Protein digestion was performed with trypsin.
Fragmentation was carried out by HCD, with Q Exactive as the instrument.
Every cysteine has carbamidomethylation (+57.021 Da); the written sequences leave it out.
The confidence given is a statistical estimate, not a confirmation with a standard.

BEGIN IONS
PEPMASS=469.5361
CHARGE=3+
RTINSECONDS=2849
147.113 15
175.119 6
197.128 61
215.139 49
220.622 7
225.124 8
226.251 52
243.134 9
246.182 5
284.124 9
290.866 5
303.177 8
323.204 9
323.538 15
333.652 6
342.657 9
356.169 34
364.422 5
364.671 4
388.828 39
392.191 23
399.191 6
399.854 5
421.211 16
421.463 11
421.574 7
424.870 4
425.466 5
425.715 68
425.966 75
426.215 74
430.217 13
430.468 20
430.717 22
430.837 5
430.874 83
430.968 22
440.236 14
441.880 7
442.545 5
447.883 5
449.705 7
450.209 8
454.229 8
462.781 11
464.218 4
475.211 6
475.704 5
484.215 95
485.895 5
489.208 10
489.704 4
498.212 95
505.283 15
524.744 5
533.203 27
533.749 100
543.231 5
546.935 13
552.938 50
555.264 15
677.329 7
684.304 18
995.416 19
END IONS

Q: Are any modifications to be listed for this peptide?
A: Yes. What should be reported: phosphorylation on S4.

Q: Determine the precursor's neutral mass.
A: Using (m/z − 1.00728) × 3, the mass is 1405.586 Da.

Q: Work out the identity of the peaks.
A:
y1 +R	175.12
y2 +Q	303.18
y3 +H	440.24
y3++	220.62
y4 +D	555.26
y5 +E	684.30
y5++	342.66
y6++ +V	392.19
y7++ +D	449.71
y8++ +S[+79.9663]	533.20
y9+++ +V	388.83
b2 +EI	243.13
y5-H2O++	333.65
y8-H3PO4++	484.22
y9-H3PO4++	533.75
b2-H2O	225.12
a2	215.14
y7++ isotope	450.21

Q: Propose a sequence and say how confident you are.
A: EIVS[+79.9663]DVEDHQR
Reliability: almost certain, 99%